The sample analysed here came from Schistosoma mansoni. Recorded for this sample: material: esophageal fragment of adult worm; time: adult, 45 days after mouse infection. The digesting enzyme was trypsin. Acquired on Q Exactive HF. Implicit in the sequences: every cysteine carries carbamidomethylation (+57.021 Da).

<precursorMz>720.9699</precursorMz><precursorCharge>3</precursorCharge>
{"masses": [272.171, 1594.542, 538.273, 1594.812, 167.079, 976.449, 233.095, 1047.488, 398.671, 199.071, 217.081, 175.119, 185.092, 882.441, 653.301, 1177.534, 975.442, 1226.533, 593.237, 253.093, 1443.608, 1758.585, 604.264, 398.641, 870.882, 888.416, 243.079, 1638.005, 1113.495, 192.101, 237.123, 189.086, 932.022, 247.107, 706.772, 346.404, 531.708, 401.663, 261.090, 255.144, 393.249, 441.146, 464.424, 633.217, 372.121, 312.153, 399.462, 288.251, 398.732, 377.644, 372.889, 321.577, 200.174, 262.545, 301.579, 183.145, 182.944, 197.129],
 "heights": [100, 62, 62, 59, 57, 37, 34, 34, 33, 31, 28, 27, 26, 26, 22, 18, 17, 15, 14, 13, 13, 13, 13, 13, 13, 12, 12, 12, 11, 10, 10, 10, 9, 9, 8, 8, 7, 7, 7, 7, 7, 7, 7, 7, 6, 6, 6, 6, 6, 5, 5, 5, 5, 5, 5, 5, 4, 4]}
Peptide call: EMESELSENDDTKDHEPR
Chance of being right: 0.90
PTMs: none; Molecular formula: C85H133N25O39S; Monoisotopic mass: 2159.8913 Da; Precursor mass error: -1.6 ppm; Backbone bonds with an ion: 7 of 17; From protein: dTMP kinase (C4PXA6); Protein positions: 178-195; Stretches of unproven order: E1-M2, E3-E8, N9-D11, T12-K13, H15-E16
Ions assigned:
- y1, 175.119
- a2, 233.095
- b2-H2O, 243.079
- y2-NH3, 255.144
- b2, 261.090
- y2, 272.171
- b3-H2O, 372.121
- y4, 538.273
- y5, 653.301
- y7, 882.441
- y10, 1226.533